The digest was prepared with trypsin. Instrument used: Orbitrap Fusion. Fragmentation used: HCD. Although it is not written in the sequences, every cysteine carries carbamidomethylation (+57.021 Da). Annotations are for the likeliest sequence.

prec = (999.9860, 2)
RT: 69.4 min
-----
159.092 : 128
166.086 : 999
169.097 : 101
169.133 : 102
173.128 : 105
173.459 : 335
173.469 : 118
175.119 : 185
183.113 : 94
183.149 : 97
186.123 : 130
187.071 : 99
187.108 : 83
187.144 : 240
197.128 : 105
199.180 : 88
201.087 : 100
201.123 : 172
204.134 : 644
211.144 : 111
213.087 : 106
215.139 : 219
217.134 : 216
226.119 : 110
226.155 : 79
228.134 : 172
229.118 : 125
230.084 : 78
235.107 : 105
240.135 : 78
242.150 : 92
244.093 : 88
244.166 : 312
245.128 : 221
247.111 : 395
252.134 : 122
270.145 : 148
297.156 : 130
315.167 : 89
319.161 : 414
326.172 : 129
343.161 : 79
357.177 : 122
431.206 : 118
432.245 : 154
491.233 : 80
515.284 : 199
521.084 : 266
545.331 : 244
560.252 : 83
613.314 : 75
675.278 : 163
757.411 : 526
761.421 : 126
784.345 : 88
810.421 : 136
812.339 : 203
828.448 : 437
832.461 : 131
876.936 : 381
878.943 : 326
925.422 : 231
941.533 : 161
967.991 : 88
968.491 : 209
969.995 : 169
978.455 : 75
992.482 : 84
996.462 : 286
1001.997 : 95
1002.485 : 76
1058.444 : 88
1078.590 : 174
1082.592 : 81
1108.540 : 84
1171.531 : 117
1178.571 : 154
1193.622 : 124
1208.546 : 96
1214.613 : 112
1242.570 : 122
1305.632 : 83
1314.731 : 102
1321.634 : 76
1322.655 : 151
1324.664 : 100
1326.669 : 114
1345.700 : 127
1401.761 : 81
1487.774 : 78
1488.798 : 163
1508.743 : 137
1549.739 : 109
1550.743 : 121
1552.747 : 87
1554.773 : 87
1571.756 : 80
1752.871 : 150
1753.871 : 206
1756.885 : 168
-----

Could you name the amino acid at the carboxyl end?
K, lysine.

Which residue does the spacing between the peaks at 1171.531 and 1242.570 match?
It works out to 71.039, which fits alanine (A) (residue mass 71.037).

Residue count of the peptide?
The peptide has 17 residues.

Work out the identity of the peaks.
204.134,y2 +GK
319.161,y3 +D
432.245,y4 +L
545.331,y5 +L
757.411,y7 +PD
828.448,y8 +A
941.533,y9 +I
1078.590,y10 +H
1193.622,y11 +D
1322.655,y12 +E
1508.743,y13 +W
1752.871,y15 +PF
876.936,y15++
247.111,b2 +VM[+15.9949]
491.233,b4 +PF
1058.444,b8
1171.531,b9 +I
1242.570,b10 +A
186.123,y2-H2O
187.108,y2-NH3
1305.632,y12-NH3
183.113,b2-CH4SO
613.314,b5-CH4SO
1178.571,b10-CH4SO
967.991,precursor-CH4SO++
326.172,PDL internal
431.206,PFW internal
560.252,PFWE internal
675.278,PFWED internal
812.339,PFWEDH internal
159.092,imm W
1753.871,y15 isotope

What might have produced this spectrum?
VM[+15.9949]PFWEDHIAPDLLDGK - firm

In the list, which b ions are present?
b2, b4, b8, b9 and b10.

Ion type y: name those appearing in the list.
y2, y3, y4, y5, y7, y8, y9, y10, y11, y12, y13 and y15.

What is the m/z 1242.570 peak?
Assignment for m/z 1242.570: b10, i.e. the first 10 residues (VMPFWEDHIA), charge 1+.

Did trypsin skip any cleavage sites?
Zero missed sites.